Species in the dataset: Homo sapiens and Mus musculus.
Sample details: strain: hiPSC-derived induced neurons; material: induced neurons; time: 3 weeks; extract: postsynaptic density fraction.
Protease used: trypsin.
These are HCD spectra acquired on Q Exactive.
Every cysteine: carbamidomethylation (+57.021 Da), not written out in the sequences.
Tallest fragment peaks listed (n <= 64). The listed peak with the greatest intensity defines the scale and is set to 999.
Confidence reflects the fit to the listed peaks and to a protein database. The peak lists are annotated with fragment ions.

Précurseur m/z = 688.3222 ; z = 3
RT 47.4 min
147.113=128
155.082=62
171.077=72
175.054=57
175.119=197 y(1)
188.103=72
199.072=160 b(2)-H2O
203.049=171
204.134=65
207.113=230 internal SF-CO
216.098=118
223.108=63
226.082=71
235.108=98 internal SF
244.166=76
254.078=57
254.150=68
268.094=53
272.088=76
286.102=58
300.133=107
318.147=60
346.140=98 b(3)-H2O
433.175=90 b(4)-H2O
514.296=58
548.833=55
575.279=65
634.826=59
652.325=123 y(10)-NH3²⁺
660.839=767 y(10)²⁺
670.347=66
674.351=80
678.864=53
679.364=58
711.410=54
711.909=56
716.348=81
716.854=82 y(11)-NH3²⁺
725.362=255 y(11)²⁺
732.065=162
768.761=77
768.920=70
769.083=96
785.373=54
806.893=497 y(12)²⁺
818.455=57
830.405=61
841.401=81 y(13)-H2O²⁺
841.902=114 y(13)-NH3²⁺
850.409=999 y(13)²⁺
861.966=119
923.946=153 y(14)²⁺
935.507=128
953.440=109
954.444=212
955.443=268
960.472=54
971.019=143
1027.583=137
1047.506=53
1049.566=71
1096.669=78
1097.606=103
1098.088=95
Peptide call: [Acetyl]-SSFSYEPYYSTSYKRR
How sure: very likely
Elemental formula: C94H131N23O30
Calculated monoisotopic mass: 2061.9432 Da
Precursor mass error: +0.8 ppm
Backbone bonds with an ion: 6 of 15
Organism: Homo sapiens
Order not shown by the fragments: S1-S2, P7-R15